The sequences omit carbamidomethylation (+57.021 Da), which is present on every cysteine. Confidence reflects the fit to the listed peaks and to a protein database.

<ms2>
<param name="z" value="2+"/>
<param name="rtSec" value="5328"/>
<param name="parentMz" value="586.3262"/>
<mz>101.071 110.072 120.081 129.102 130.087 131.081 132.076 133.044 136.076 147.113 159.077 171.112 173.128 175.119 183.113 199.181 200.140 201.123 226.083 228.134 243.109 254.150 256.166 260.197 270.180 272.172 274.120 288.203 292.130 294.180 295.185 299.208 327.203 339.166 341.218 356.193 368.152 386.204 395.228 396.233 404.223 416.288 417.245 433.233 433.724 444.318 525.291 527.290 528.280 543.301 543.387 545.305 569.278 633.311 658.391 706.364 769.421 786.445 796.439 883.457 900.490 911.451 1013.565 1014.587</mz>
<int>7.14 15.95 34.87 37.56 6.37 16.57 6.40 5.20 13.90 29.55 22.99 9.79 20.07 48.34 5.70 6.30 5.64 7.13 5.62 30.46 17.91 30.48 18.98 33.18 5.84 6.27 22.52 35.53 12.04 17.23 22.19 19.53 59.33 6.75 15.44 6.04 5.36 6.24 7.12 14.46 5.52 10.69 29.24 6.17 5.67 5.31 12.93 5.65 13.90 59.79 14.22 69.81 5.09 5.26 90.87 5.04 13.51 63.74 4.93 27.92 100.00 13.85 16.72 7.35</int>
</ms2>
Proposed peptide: AATAAGALGAELR
ID confidence: very strong
Next best: n/a
Formula: C49H86N16O17
Explained intensity: 29%
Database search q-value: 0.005
Measured neutral mass: 1170.638 Da
Order taken from the database: A1-A5, G6-A7, G9-A10
Fragment annotation: 175.119 (y1), 288.203 (y2), 386.204 (b5), 417.245 (y3), 527.290 (y5-H2O), 528.280 (y5-NH3), 545.305 (y5), 658.391 (y6), 769.421 (y8-NH3), 786.445 (y8)

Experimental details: The peptides come from proteins digested with trypsin. The instrument was Q Exactive.